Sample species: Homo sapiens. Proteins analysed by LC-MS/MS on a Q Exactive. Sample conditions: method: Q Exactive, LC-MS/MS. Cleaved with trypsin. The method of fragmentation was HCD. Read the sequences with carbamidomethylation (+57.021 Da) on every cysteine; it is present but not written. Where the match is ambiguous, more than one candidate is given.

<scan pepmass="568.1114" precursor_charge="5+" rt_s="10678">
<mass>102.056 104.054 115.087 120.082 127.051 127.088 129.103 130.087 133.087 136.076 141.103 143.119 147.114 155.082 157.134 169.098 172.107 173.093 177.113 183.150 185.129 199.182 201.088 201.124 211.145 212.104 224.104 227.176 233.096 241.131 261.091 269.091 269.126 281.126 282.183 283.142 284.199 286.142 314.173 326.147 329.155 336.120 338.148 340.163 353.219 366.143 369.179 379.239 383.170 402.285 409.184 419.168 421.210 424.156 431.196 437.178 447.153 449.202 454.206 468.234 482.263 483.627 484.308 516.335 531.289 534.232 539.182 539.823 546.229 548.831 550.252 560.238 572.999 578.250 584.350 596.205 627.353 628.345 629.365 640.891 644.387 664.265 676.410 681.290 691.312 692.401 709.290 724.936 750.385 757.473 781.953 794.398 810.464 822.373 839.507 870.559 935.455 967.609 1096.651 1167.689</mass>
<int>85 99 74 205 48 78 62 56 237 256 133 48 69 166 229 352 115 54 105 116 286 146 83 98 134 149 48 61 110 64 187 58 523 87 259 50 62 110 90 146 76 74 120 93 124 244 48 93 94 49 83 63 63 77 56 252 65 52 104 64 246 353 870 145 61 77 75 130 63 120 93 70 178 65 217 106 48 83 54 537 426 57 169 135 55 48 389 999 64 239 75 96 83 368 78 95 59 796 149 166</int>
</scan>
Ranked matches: {"MEYDGILIAGGPGNPALAEPLIQNVRK": "99%"}
Modified residues: none
Calculated monoisotopic mass: 2835.4953 Da
Observed mass: 2835.521 Da
Order not shown by the fragments: M1-E2, A9-G11, Q23-N24, V25-R26
Marked peaks: 102.056 -> Imm-E; 104.054 -> Imm-M; 127.088 -> internal GP-CO; 129.103 -> y1-H2O; 130.087 -> y1-NH3; 136.076 -> Imm-Y; 141.103 -> internal PA-CO; 147.114 -> y1; 155.082 -> internal GP; 157.134 -> internal IA-CO; 169.098 -> internal PA; 173.093 -> internal AE-CO; 183.150 -> internal PL-CO; 185.129 -> internal IA; 199.182 -> internal IL-CO; 201.088 -> internal AE; 211.145 -> internal PL; 212.104 -> internal NP; 227.176 -> internal IL; 233.096 -> a2; 261.091 -> b2; 269.126 -> internal PGN; 282.183 -> internal PAL; 283.142 -> internal NPA; 284.199 -> internal GIL; 286.142 -> internal DGI; 314.173 -> internal LAE; 326.147 -> internal GPGN; 336.120 -> internal YDG; 340.163 -> internal GNPA; 353.219 -> internal PALA; 379.239 -> y6^2; 402.285 -> y3; 424.156 -> b3; 449.202 -> internal YDGI; 482.263 -> internal PALAE; 483.627 -> y13^3; 484.308 -> y8^2; 539.182 -> b4; 539.823 -> y9-H2O^2; 548.831 -> y9^2; 572.999 -> y16^3; 584.350 -> y10^2; 596.205 -> b5; 640.891 -> y11^2; 644.387 -> y5; 676.410 -> y12^2; 681.290 -> a6; 709.290 -> b6; 724.936 -> y13^2; 757.473 -> y6; 781.953 -> y14^2; 810.464 -> y15^2; 822.373 -> b7; 870.559 -> y7; 935.455 -> b8; 967.609 -> y8; 1096.651 -> y9; 1167.689 -> y10